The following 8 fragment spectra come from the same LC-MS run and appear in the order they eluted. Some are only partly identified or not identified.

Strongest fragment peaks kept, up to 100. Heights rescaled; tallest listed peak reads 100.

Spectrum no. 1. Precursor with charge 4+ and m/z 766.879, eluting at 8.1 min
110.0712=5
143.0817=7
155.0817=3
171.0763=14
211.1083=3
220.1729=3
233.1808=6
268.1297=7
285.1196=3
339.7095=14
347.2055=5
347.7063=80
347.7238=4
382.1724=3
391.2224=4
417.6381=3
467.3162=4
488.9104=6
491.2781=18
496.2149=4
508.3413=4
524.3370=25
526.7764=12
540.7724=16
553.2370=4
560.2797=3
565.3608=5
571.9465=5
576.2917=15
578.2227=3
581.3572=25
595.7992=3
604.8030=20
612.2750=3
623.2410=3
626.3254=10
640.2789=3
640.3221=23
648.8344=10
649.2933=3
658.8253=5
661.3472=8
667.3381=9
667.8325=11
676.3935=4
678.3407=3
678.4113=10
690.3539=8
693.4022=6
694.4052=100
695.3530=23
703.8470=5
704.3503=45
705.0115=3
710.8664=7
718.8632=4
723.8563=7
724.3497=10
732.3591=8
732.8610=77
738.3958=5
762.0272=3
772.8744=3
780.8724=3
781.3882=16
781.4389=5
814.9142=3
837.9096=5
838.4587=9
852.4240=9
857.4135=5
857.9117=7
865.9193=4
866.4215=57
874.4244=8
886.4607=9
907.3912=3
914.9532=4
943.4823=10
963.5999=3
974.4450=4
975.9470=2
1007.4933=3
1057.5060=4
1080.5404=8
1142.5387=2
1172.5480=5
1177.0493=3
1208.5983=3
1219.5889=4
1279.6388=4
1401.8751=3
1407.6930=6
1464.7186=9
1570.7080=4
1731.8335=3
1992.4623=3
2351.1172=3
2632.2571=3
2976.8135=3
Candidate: (tmtpro)-GEP(ox)GPQGHAGAQGPP(ox)GP(ox)P(ox)GNNGSP(ox)GGK(tmtpro) [75%]
Labelled peaks:
110.0712  H immonium
143.0817  internal-P(ox)G-28
155.0817  internal-GP
171.0763  internal-P(ox)G
211.1083  internal-PP(ox)
268.1297  internal-P(ox)GP
285.1196  internal-P(ox)GN
339.7095  y4^2
491.2781  b2
508.3413  y2
540.7724  b8^2
565.3608  y3
576.2917  b9^2
595.7992  b10-18^2
604.8030  b10^2
640.3221  b11^2
658.8253  y11-17^2
661.3472  b4
667.3381  y11^2
678.4113  y4
704.3503  b12^2
723.8563  b13-18^2
724.3497  b13-17^2
732.8610  b13^2
772.8744  b14-17^2
781.3882  b14^2
837.9096  b15^2
857.4135  b16-18^2
857.9117  b16-17^2
866.4215  b16^2
886.4607  b6
943.4823  b7
1080.5404  b8
1208.5983  b10
1279.6388  b11
1407.6930  b12
1464.7186  b13
1731.8335  b16

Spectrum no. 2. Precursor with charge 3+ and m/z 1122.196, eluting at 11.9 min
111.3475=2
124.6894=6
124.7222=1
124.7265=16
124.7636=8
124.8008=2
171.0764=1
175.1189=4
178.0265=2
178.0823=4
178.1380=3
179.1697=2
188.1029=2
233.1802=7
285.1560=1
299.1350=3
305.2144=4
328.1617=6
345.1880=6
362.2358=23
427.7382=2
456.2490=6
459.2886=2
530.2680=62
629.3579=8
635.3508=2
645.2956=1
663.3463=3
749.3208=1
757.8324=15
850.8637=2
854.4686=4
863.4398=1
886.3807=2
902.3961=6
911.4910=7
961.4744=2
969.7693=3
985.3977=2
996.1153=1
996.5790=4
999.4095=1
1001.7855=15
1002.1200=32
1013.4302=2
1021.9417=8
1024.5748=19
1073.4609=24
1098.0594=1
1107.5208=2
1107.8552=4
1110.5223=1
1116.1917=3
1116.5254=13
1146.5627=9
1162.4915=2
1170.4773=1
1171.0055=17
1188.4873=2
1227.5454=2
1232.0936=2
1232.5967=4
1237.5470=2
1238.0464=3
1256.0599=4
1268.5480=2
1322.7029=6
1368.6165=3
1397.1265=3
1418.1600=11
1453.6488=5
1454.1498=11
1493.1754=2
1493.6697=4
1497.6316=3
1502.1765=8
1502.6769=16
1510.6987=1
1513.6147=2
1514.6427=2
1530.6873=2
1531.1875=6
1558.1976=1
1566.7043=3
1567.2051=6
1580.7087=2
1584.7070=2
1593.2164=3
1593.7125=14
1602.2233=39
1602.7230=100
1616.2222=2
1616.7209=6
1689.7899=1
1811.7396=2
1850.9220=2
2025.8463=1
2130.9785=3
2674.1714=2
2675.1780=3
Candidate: (tmtpro)-GPP(ox)GPQGLP(ox)GQP(ox)GTAGEP(ox)GRDGNP(ox)GSDGQP(ox)GR [75%]
Labelled peaks:
171.0764  internal-P(ox)G
175.1189  y1
299.1350  internal-P(ox)GQ
305.2144  cleaved tag
328.1617  y3-17
345.1880  y3
362.2358  b1
459.2886  b2
530.2680  y5
629.3579  b4
645.2956  y6
749.3208  y15-17^2
757.8324  y15^2
850.8637  y17^2
854.4686  b6
886.3807  y18^2
902.3961  y9
911.4910  b7
996.5790  a8
999.4095  y10-17
1001.7855  y31^3
1002.1200  y31^3 isotope
1013.4302  y21-17^2
1021.9417  y21^2
1024.5748  b8
1073.4609  y11
1116.1917  precursor-18^3
1116.5254  precursor-17^3
1146.5627  b21^2
1162.4915  y24-17^2
1170.4773  y12-18
1171.0055  y24^2
1188.4873  y12
1227.5454  y25^2
1232.0936  b23^2
1232.5967  b23^2 isotope
1256.0599  y26^2
1322.7029  b11
1368.6165  y28^2
1397.1265  y29^2
1418.1600  b27^2
1453.6488  y30^2
1454.1498  y30^2 isotope
1493.1754  y31-18^2
1493.6697  y31-17^2
1497.6316  y15-17
1502.1765  y31^2
1502.6769  y31^2 isotope
1510.6987  b29^2
1850.9220  b17
2025.8463  y21-17

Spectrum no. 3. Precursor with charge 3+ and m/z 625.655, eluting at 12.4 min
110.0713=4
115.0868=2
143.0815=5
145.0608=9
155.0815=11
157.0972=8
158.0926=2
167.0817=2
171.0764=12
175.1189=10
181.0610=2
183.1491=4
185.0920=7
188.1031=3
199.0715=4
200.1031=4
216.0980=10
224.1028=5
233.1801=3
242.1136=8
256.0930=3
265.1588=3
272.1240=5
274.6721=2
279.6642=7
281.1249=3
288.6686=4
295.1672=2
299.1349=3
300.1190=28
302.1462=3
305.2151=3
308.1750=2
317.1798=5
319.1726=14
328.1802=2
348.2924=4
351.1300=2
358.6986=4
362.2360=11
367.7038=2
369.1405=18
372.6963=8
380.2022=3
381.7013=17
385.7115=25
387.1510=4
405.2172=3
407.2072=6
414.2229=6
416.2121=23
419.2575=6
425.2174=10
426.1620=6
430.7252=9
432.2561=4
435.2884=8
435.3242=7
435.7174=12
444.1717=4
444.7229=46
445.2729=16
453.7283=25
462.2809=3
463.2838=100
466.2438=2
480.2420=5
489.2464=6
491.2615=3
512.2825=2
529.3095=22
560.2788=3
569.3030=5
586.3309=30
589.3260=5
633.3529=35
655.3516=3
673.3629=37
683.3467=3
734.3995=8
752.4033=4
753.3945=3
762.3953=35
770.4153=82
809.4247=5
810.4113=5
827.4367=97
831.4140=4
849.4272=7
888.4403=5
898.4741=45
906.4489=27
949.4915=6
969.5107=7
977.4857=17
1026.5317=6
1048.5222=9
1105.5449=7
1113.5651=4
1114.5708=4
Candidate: (tmtpro)-GTP(ox)GESGAAGPSGPIGSR [75%]
Labelled peaks:
115.0868  internal-AA-28
143.0815  internal-AA
145.0608  internal-SG
155.0815  internal-GP
157.0972  internal-PS-28
158.0926  y1-17
167.0817  internal-PS-18
171.0764  internal-P(ox)G
175.1189  y1
185.0920  internal-PS
200.1031  internal-GAA
216.0980  internal-SGA
224.1028  internal-GPS-18
242.1136  internal-GPS
265.1588  y5^2
272.1240  internal-TP(ox)G
299.1349  internal-GPSG
300.1190  internal-P(ox)GE
302.1462  y3-17
305.2151  cleaved tag
319.1726  y3
328.1802  y7-18^2
362.2360  b1
385.7115  y8^2
387.1510  internal-P(ox)GES
405.2172  y9-18^2
414.2229  y9^2
432.2561  y4
435.2884  a2
444.1717  internal-P(ox)GESG
445.2729  b2-18
463.2838  b2
512.2825  y5-17
529.3095  y5
569.3030  y6-17
586.3309  y6
633.3529  b4
655.3516  y7-18
673.3629  y7
734.3995  a5
752.4033  y8-18
753.3945  y8-17
762.3953  b5
770.4153  y8
809.4247  y9-18
810.4113  y9-17
827.4367  y9
831.4140  b6-18
849.4272  b6
888.4403  b7-18
898.4741  y10
906.4489  b7
949.4915  a8
969.5107  y11
977.4857  b8
1026.5317  y12
1048.5222  b9
1105.5449  b10
1113.5651  y13
1114.5708  y13 isotope

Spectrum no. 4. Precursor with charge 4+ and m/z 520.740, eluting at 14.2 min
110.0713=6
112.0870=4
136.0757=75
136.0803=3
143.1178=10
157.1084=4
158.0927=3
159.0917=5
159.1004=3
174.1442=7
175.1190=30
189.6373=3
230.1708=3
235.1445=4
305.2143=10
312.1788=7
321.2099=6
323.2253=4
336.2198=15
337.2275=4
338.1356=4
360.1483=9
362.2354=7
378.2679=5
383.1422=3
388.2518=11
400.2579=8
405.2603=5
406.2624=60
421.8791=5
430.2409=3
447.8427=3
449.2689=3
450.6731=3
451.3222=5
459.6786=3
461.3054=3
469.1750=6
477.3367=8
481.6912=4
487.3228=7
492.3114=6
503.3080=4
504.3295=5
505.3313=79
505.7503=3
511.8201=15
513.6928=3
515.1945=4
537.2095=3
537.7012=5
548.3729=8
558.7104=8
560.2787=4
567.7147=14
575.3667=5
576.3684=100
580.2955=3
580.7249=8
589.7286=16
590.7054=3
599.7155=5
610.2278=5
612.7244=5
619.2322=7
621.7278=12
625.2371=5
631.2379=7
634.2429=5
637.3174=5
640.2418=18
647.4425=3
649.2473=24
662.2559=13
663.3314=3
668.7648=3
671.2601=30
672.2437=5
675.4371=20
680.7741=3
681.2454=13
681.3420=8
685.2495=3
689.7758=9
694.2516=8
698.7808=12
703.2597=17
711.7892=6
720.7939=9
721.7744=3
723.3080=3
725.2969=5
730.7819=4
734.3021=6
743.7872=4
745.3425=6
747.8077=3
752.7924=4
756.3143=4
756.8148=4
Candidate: (tmtpro)-TVAVYSEQDTGQM(ox)HR with a calcium ion in place of two protons (+37.947 Da) (unlocalised) [90%]
Labelled peaks:
110.0713  H immonium
112.0870  R-17 immonium
136.0757  Y immonium
157.1084  y1-18
158.0927  y1-17
175.1190  y1
305.2143  cleaved tag
312.1788  y2
378.2679  a1
406.2624  b1
469.1750  y11^3
477.3367  a2
481.6912  y8-64^2
487.3228  b2-18
505.3313  b2
513.6928  y8^2
548.3729  a3
576.3684  b3
580.2955  y5-64
589.7286  y10-64^2
612.7244  y10-18^2
621.7278  y10^2
647.4425  a4
671.2601  y11-64^2
675.4371  b4
681.3420  y6-64
694.2516  y11-18^2
703.2597  y11^2
720.7939  y12-64^2
743.7872  y12-18^2
745.3425  y6
752.7924  y12^2

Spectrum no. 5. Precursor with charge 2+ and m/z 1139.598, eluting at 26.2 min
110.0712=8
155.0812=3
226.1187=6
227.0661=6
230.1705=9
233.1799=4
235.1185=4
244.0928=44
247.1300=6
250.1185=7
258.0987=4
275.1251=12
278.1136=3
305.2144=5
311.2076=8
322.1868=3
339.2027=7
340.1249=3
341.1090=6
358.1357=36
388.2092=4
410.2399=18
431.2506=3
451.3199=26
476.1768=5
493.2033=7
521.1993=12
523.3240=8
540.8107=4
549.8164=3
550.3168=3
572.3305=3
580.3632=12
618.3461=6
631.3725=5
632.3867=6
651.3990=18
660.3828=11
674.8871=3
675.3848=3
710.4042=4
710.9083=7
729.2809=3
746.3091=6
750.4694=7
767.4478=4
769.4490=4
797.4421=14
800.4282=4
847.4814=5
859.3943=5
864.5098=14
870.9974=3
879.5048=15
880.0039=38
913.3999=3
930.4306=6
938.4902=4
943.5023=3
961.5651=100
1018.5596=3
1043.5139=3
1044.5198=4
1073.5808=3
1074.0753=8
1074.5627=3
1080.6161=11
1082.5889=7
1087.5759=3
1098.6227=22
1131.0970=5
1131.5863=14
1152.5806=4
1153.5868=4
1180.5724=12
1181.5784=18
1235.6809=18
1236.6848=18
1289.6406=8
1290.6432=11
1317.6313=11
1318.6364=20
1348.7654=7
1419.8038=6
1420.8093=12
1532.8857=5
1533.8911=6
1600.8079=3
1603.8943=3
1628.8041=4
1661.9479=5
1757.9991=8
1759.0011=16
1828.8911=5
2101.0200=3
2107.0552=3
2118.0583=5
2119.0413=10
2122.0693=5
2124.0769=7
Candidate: DQNYPGAIAIHHPNVAEK(tmtpro) [99%]
Labelled peaks:
110.0712  H immonium
155.0812  internal-PG
226.1187  internal-PGA
227.0661  b2-17
235.1185  internal-HP
244.0928  b2
247.1300  internal-HH-28
250.1185  internal-NY-28
275.1251  internal-HH
278.1136  internal-NY
305.2144  cleaved tag
322.1868  internal-AIH
339.2027  internal-PGAI
340.1249  b3-18
341.1090  b3-17
358.1357  b3
388.2092  internal-IHH
410.2399  internal-PGAIA
451.3199  y1
493.2033  a4
521.1993  b4
523.3240  internal-PGAIAI
580.3632  y2
651.3990  y3
674.8871  y9^2
675.3848  y9^2 isotope
710.4042  y10^2
729.2809  b7-17
746.3091  b7
750.4694  y4
847.4814  y5-17
859.3943  b8
864.5098  y5
870.9974  y14-17^2
879.5048  y14^2
913.3999  b9-17
930.4306  b9
961.5651  y6
1043.5139  b10
1073.5808  y17-17^2
1080.6161  y7-18
1098.6227  y7
1152.5806  a11
1153.5868  a11 isotope
1180.5724  b11
1235.6809  y8
1236.6848  y8 isotope
1289.6406  a12
1290.6432  a12 isotope
1317.6313  b12
1348.7654  y9
1419.8038  y10
1532.8857  y11
1533.8911  y11 isotope
1757.9991  y14
1759.0011  y14 isotope

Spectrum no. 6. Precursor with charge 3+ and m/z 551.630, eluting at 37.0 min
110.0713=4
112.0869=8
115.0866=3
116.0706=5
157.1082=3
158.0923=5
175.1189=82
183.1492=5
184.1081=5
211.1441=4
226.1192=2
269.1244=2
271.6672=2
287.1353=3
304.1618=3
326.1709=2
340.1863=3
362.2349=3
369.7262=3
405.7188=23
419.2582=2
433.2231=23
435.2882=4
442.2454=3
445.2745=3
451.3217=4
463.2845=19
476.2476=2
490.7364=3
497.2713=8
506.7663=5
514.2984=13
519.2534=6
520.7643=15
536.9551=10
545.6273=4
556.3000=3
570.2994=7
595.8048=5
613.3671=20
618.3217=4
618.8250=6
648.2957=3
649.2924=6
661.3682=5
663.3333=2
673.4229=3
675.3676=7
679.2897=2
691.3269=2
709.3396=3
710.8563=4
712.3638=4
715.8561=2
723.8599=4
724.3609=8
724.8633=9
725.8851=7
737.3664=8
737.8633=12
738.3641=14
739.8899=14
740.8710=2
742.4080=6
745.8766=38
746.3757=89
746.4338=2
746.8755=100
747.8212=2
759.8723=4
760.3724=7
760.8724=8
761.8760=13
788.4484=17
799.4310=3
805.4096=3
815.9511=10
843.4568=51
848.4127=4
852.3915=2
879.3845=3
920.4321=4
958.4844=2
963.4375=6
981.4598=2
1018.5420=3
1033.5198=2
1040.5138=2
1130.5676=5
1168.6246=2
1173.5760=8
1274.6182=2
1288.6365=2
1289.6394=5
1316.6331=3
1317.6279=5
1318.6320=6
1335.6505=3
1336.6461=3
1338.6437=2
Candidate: (tmtpro)-GTPLDTEVPLER, carrying a sodium ion in place of a proton (+21.982 Da) at an undetermined site [90%]
Labelled peaks:
112.0869  R-17 immonium
157.1082  y1-18
158.0923  y1-17
175.1189  y1
287.1353  y2-17
304.1618  y2
326.1709  internal-EVP
340.1863  internal-PLE
362.2349  b1
435.2882  a2
445.2745  b2-18
463.2845  b2
490.7364  y8^2
497.2713  y4-17
514.2984  y4
545.6273  precursor-18^3
595.8048  y10^2
613.3671  y5
673.4229  b4
742.4080  y6
843.4568  y7
963.4375  y8-17
1040.5138  b7
1173.5760  y10-17
1274.6182  y11-17

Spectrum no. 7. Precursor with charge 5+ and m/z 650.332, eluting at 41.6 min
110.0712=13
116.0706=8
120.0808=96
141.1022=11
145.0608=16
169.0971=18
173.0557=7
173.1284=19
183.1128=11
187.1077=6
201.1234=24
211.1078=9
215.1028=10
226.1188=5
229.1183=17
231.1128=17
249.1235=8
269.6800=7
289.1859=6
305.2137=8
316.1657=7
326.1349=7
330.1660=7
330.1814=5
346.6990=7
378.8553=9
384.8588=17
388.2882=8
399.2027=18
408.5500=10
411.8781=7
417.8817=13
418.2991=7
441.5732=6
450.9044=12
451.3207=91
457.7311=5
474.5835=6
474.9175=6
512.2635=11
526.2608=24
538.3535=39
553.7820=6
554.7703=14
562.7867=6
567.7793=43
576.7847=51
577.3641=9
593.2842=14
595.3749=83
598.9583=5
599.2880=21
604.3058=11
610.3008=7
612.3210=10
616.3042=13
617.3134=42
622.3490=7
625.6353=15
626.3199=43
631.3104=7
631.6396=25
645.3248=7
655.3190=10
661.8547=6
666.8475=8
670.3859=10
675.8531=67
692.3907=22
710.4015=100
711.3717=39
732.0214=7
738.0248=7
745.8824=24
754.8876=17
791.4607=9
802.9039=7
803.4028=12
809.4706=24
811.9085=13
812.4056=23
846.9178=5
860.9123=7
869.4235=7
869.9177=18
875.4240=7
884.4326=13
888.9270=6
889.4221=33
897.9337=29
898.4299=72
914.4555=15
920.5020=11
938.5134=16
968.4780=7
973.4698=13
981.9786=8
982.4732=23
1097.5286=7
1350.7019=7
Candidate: (tmtpro)-LHDEDHTVVASNN(deam)GPAFTVEVDGSK(tmtpro) [85%]; (tmtpro)-LHDEDHTVVASN(deam)NGPAFTVEVDGSK(tmtpro) [10%]
The peaks do not settle the modification site.
Labelled peaks, taking the likeliest candidate:
110.0712  H immonium
120.0808  F immonium
141.1022  internal-PA-28
145.0608  internal-GS
169.0971  internal-PA
173.0557  internal-N(deam)G
173.1284  internal-TV-28
183.1128  internal-TV-18
187.1077  internal-VD-28
201.1234  internal-TV
211.1078  internal-VE-18
215.1028  internal-VD
226.1188  internal-GPA
229.1183  internal-VE
231.1128  internal-FT-18
249.1235  internal-FT
269.6800  y2^2
289.1859  y3-18^2
305.2137  cleaved tag
316.1657  internal-PAF
330.1660  internal-TVE
346.6990  y4-18^2
384.8588  b7^3
417.8817  b8^3
418.2991  b1
450.9044  b9^3
451.3207  y1
457.7311  b5^2
474.5835  b10^3
474.9175  b10^3 isotope
526.2608  b6^2
538.3535  y2
567.7793  b7-18^2
576.7847  b7^2
577.3641  y3-18
595.3749  y3
598.9583  b14^3
617.3134  b8-18^2
626.3199  b8^2
631.3104  b15^3
645.3248  internal-PAFTVE
666.8475  b9-18^2
670.3859  b3
675.8531  b9^2
692.3907  y4-18
710.4015  y4
711.3717  b10^2
745.8824  b11-18^2
754.8876  b11^2
791.4607  y5-18
802.9039  b12-18^2
803.4028  b12-17^2
809.4706  y5
811.9085  b12^2
812.4056  b12^2 isotope
860.9123  b13-17^2
869.4235  b13^2
888.9270  b14-18^2
889.4221  b14-17^2
897.9337  b14^2
898.4299  y23^3
914.4555  b5
920.5020  y6-18
938.5134  y6
973.4698  b16-17^2
981.9786  b16^2
1097.5286  b18-17^2
1350.7019  b9

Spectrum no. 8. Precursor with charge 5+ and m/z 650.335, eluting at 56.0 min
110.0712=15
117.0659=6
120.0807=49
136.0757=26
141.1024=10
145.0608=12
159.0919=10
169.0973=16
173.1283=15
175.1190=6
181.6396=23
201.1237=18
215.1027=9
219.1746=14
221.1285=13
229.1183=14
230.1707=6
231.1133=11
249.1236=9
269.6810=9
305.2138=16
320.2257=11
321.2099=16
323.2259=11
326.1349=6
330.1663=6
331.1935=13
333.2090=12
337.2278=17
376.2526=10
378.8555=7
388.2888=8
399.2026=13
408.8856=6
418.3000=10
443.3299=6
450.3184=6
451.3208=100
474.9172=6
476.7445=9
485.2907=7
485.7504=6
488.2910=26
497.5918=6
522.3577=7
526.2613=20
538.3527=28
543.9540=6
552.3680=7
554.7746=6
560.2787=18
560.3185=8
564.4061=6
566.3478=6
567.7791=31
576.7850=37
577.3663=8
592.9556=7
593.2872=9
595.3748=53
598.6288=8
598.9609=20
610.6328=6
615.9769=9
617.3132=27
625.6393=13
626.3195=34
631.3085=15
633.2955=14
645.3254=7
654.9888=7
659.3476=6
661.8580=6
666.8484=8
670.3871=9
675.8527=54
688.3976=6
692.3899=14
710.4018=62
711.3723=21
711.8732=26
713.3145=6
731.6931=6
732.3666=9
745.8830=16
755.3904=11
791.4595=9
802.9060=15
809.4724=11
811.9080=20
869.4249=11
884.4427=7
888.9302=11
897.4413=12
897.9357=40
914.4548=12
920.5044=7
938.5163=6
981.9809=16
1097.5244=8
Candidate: (tmtpro)-LHDEDHTVVASNN(deam)GPAFTVEVDGSK(tmtpro) [95%]
Labelled peaks:
110.0712  H immonium
117.0659  internal-GS-28
120.0807  F immonium
141.1024  internal-PA-28
145.0608  internal-GS
169.0973  internal-PA
173.1283  internal-TV-28
201.1237  internal-TV
215.1027  internal-VD
221.1285  internal-FT-28
229.1183  internal-VE
231.1133  internal-FT-18
249.1236  internal-FT
269.6810  y2^2
305.2138  cleaved tag
330.1663  internal-TVE
418.3000  b1
451.3208  y1
526.2613  b6^2
538.3527  y2
567.7791  b7-18^2
576.7850  b7^2
577.3663  y3-18
595.3748  y3
598.9609  b14^3
617.3132  b8-18^2
626.3195  b8^2
631.3085  b15^3
645.3254  internal-PAFTVE
654.9888  b16^3
666.8484  b9-18^2
670.3871  b3
675.8527  b9^2
692.3899  y4-18
710.4018  y4
711.3723  b10^2
711.8732  b10^2 isotope
745.8830  b11-18^2
791.4595  y5-18
802.9060  b12-18^2
809.4724  y5
811.9080  b12^2
869.4249  b13^2
888.9302  b14-18^2
897.9357  b14^2
914.4548  b5
920.5044  y6-18
938.5163  y6
981.9809  b16^2
1097.5244  b18-17^2

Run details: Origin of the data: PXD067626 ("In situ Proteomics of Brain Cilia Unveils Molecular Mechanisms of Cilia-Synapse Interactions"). The sample analysed here came from Mus musculus. Conditions of this sample: extract: streptavidin-enriched biotinylated proteins; fraction: fraction 3. Digested with trypsin. Fragmentation type: HCD.